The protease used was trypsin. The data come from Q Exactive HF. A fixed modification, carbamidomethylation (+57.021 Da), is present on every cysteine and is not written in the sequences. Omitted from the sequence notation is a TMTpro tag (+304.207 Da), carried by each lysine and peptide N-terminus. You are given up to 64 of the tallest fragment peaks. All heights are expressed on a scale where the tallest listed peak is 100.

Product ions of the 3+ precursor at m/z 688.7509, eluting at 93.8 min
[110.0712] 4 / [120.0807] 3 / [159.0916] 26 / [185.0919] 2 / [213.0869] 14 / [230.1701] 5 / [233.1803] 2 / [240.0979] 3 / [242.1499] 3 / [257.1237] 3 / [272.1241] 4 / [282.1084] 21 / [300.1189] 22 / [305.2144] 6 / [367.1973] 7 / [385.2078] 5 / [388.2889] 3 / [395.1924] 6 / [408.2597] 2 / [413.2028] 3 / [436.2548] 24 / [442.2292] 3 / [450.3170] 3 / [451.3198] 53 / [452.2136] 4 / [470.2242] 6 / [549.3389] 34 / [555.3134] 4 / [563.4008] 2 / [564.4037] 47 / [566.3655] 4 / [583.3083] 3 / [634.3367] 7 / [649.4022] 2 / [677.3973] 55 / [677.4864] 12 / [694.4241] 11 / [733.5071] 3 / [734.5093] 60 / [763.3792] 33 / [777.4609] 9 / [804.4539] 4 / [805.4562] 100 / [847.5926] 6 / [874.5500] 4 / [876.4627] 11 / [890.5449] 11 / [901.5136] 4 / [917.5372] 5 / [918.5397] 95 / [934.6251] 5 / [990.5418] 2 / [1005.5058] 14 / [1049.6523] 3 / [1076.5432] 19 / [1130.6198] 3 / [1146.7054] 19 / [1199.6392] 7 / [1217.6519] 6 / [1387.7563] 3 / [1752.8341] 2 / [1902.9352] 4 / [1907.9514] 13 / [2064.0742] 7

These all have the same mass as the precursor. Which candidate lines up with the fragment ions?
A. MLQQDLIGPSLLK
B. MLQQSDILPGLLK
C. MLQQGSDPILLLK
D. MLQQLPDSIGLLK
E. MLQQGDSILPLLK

D
Count of matched b and y ions: 9 for A, 10 for B, 9 for C, 17 for D and 9 for E.

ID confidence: confident, 99%
Matched peaks: 185.0919 -> internal-PD-CO | 213.0869 -> internal-PD | 242.1499 -> internal-LQ | 257.1237 -> internal-QQ | 282.1084 -> internal-PDS-H2O | 300.1189 -> internal-PDS | 305.2144 -> tag ion | 408.2597 -> a(1) | 413.2028 -> internal-LPDS | 436.2548 -> b(1) | 451.3198 -> y(1) | 470.2242 -> internal-PDSIG | 549.3389 -> b(2) | 564.4037 -> y(2) | 583.3083 -> internal-PDSIGL | 649.4022 -> a(3) | 677.3973 -> b(3) | 677.4864 -> y(3) | 694.4241 -> y(10)++ | 734.5093 -> y(4) | 777.4609 -> a(4) | 805.4562 -> b(4) | 847.5926 -> y(5) | 890.5449 -> a(5) | 901.5136 -> b(5)-NH3 | 918.5397 -> b(5) | 934.6251 -> y(6) | 1049.6523 -> y(7) | 1130.6198 -> b(7) | 1146.7054 -> y(8) | 1199.6392 -> b(8)-H2O | 1217.6519 -> b(8) | 1387.7563 -> b(10)